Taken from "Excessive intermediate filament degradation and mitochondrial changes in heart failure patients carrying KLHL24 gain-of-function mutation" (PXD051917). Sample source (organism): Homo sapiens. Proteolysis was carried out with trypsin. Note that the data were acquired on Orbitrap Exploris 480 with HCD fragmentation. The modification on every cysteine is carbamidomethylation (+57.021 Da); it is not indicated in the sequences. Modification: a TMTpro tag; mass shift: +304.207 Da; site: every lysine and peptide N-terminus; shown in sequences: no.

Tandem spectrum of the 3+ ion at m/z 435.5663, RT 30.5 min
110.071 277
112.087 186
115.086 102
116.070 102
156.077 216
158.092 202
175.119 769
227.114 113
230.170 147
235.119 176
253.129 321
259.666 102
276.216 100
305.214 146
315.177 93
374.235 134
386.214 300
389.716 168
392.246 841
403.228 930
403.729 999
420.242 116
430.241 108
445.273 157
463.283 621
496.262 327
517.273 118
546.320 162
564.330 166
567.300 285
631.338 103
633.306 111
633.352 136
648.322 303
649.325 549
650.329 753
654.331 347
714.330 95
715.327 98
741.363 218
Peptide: SATSSASRPH
ID confidence: 0.99
Other candidates: n/a
Calculated monoisotopic mass: 1303.6805 Da
Precursor error: -2.6 ppm
Intensity explained: 42%
Cleavages seen: 8 of 9
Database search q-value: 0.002
From protein: FERM, ARHGEF and pleckstrin domain-containing protein 1 (FARP1, Q9Y4F1)
Peptide ends: one end was not made by the enzyme
Stretches of unproven order: S7-R8
Ions assigned: 392.25 b1+ | 463.28 b2+ | 654.33 y6+ | 496.26 y4+ | 253.13 y2+ | 567.30 y5+ | 110.07 imm H | 741.36 y7+ | 156.08 y1+ | 112.09 imm R-NH3 | 235.12 y2-H2O+ | 564.33 b3+ | 546.32 b3-H2O+ | 445.27 b2-H2O+ | 305.21 intact tag | 633.35 b4-H2O+ | 315.18 internal-ASR